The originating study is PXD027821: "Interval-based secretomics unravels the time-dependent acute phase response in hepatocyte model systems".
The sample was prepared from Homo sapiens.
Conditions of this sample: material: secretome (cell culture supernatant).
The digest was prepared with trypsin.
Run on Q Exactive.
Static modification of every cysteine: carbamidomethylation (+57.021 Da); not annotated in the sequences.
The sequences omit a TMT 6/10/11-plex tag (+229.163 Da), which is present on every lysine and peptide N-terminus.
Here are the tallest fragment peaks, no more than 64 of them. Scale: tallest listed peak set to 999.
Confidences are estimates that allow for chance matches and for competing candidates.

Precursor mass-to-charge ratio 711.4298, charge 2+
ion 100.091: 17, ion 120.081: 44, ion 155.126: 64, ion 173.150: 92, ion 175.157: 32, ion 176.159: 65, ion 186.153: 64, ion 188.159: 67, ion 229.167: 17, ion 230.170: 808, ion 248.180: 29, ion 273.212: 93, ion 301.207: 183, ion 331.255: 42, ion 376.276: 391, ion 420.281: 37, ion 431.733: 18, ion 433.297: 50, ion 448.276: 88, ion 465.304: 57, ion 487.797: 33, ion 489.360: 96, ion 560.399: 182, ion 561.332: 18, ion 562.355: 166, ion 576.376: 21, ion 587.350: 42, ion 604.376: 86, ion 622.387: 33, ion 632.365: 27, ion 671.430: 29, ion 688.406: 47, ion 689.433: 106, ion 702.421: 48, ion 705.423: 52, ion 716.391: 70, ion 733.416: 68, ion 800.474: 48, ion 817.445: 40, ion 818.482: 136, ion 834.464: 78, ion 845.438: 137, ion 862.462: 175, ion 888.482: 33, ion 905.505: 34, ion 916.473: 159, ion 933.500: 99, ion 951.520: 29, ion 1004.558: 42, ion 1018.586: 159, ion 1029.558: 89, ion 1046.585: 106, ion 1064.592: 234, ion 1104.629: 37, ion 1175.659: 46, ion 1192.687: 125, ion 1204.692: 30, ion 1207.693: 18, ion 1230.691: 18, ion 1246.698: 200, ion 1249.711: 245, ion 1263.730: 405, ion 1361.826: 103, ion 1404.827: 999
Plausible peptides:
1. AFREEAIK (99%)
Modified residues: only the fixed ones | Chemical formula: C59[13C]8H110N14[15N]2O17 | Precursor mass error: +0.5 ppm | Intensity explained: 52% | Bond coverage: 7 of 7 | Observed mass: 1420.845 Da | Order taken from the database: none
What each peak is:
120.081	immonium F
230.170	intact tag
273.212	a1
301.207	b1
376.276	y1
420.281	a2
431.733	b5 2+
448.276	b2
487.797	y6 2+
489.360	y2
560.399	y3
561.332	y7 2+
576.376	a3
587.350	b3-NH3
604.376	b3
671.430	y4-H2O
689.433	y4
702.421	precursor-H2O 2+
705.423	a4
716.391	b4-NH3
733.416	b4
800.474	y5-H2O
818.482	y5
834.464	a5
845.438	b5-NH3
862.462	b5
905.505	a6
916.473	b6-NH3
933.500	b6
1018.586	a7
1029.558	b7-NH3
1046.585	b7
1104.629	y7-NH3